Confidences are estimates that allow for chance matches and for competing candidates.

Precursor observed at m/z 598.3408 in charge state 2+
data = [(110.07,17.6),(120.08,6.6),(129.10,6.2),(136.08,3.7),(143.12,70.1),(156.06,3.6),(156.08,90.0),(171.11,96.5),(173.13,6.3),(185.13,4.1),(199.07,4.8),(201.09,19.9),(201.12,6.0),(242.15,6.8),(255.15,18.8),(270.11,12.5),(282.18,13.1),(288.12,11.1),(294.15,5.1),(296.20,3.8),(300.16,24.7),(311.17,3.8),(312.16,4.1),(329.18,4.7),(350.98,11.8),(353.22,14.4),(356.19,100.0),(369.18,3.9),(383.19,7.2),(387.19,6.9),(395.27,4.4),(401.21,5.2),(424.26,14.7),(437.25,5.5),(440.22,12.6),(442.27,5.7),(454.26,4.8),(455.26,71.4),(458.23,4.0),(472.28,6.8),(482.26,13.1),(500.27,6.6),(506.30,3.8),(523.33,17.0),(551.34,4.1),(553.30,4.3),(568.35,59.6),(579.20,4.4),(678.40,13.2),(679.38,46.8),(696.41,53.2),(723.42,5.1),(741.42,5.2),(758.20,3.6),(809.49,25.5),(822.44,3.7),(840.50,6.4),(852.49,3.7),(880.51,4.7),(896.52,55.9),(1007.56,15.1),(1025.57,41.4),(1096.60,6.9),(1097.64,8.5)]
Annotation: Imm-H 110.07, a2+ 143.12, y1+ 156.08, b2+ 171.11, internal SL-CO 173.13, internal AE 201.09, internal SL 201.12, internal LQ 242.15, y2+ 255.15, internal AES-H2O 270.11, internal AES 288.12, b3+ 300.16, internal SLQ-H2O 311.17, internal SLQ 329.18, y3+ 356.19, b4-H2O+ 369.18, b4+ 387.19, y4-H2O+ 437.25, internal SLQL 442.27, y4+ 455.26, a5+ 472.28, b5-H2O+ 482.26, b5+ 500.27, y5+ 568.35, y6-H2O+ 678.40, y6-NH3+ 679.38, y6+ 696.41, b7+ 741.42, y7+ 809.49, y8+ 896.52, y9-H2O+ 1007.56, y9+ 1025.57, y10+ 1096.60
Suggested sequence: VAESLQLVTVH
Match probability: 99%
Modified residues: none | Elemental formula: C53H90N14O17 | Cleavages seen: 10 of 10 | Taxon: Homo sapiens | Neutral mass: 1194.667 Da

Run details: Source organism: Homo sapiens. The fragments were produced by HCD.